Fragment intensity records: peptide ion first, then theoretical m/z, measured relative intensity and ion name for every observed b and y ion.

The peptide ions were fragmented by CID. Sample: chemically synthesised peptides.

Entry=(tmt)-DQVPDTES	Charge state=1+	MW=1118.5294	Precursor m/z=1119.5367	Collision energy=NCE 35
# MZ;Relative intensity;label
345.197;0.160;b1
473.256;0.550;b2
548.220;0.090;y5
572.324;1.000;b3
647.288;0.020;y6
669.377;0.030;b4
775.347;0.020;y7
784.404;0.980;b5
885.452;0.160;b6
1014.494;0.550;b7
$$$$

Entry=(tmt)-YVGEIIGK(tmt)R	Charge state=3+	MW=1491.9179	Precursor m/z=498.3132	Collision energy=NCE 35
# MZ;Relative intensity;label
175.119;0.275;y1
295.203;0.029;y3++
351.745;0.058;y4++
393.234;0.116;b1
408.287;1.000;y5++
472.808;0.217;y6++
492.302;0.493;b2
532.377;0.029;y2
549.323;0.101;b3
550.853;0.246;y8++
589.398;0.058;y3
659.910;0.536;b8++
678.366;0.652;b4
702.482;0.014;y4
791.450;0.203;b5
904.534;0.029;b6
$$$$

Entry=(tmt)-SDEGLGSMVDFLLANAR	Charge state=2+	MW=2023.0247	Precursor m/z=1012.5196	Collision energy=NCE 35
# MZ;Relative intensity;label
317.202;0.030;b1
360.199;0.040;y3
431.236;0.060;y4
432.229;0.360;b2
544.320;0.050;y5
561.272;0.210;b3
618.293;0.160;b4
657.404;0.050;y6
731.377;0.240;b5
732.387;0.020;y14++
788.399;0.120;b6
804.473;1.000;y7
854.422;0.010;y16++
875.431;0.170;b7
919.500;0.140;y8
1018.568;0.020;y9
1105.540;0.130;b9
1149.609;0.080;y10
1220.567;0.800;b10
1236.641;0.100;y11
1293.662;0.260;y12
1367.635;0.060;b11
1406.746;0.060;y13
1463.767;0.220;y14
1480.719;0.090;b12
1592.810;0.210;y15
1593.803;0.190;b13
1664.840;0.040;b14
1707.837;0.020;y16
1778.883;0.030;b15
1849.920;0.020;b16
$$$$

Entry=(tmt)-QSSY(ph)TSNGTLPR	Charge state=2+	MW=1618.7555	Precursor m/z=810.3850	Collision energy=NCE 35
# MZ;Relative intensity;label
272.172;0.700;y2
358.229;0.750;b1
385.256;0.280;y3
423.227;0.020;y8++
445.261;0.280;b2
486.303;0.090;y4
532.293;0.150;b3
543.325;1.000;y5
544.742;0.090;y9++
588.258;0.060;y10++
631.774;0.050;y11++
657.368;0.200;y6
744.400;0.330;y7
775.323;0.340;b4
845.448;0.200;y8
876.370;0.160;b5
963.402;0.110;b6
1077.445;0.410;b7
1088.477;0.130;y9
1134.467;0.190;b8
1175.509;0.320;y10
1235.514;0.070;b9
1262.541;0.870;y11
1348.598;0.500;b10
1445.651;0.260;b11
$$$$

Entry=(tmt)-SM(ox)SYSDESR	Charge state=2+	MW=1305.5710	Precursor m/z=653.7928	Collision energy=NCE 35
# MZ;Relative intensity;label
262.151;0.833;y2
391.194;1.000;y3
916.392;1.000;b6
1045.435;0.833;b7
$$$$

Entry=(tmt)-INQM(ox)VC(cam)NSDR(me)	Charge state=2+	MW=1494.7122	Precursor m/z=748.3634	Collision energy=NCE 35
# MZ;Relative intensity;label
304.162;0.040;y2
343.254;0.450;b1
391.194;0.070;y3
456.189;0.020;y7++
457.297;0.180;b2
505.237;0.110;y4
577.240;0.070;y9++
585.356;0.320;b3
665.267;0.250;y5
732.391;0.260;b4
764.336;0.150;y6
831.460;0.400;b5
911.371;0.120;y7
991.490;0.160;b6
1039.430;0.070;y8
1105.533;0.100;b7
1153.472;0.560;y9
1192.565;0.050;b8
1307.592;1.000;b9
$$$$

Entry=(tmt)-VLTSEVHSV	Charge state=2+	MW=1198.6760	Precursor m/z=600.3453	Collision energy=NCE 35
# MZ;Relative intensity;label
329.239;0.030;b1
342.177;0.140;y3
441.246;0.090;y4
442.323;0.050;b2
498.290;0.620;b7++
541.806;1.000;b8++
543.370;0.140;b3
570.288;0.020;y5
630.402;0.020;b4
758.368;0.010;y7
759.445;0.400;b5
858.513;0.810;b6
871.452;0.020;y8
995.572;0.020;b7
$$$$

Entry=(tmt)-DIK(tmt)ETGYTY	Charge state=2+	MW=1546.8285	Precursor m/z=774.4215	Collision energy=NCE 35
# MZ;Relative intensity;label
283.129;0.020;y2
345.197;0.170;b1
458.281;0.050;b2
472.794;0.310;b4++
523.318;0.150;b5++
551.829;0.320;b6++
604.261;0.010;y5
633.361;0.830;b7++
683.885;1.000;b8++
733.304;0.020;y6
815.539;0.040;b3
944.582;0.080;b4
1045.629;0.040;b5
1090.562;0.090;y7
1102.651;0.030;b6
1203.646;0.150;y8
1265.714;0.050;b7
$$$$

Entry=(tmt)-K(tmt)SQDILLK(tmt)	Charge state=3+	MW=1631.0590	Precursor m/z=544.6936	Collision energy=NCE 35
# MZ;Relative intensity;label
294.218;0.010;b1++
337.734;0.020;b2++
376.276;0.210;y1
401.763;0.030;b3++
459.276;1.000;b4++
489.360;0.140;y2
515.818;0.210;b5++
523.326;0.050;y7++
572.361;0.200;b6++
587.428;0.010;b1
602.444;0.120;y3
628.903;0.090;b7++
674.460;0.010;b2
715.528;0.260;y4
830.555;0.030;y5
917.546;0.020;b4
1045.646;0.010;y7
1143.714;0.010;b6
$$$$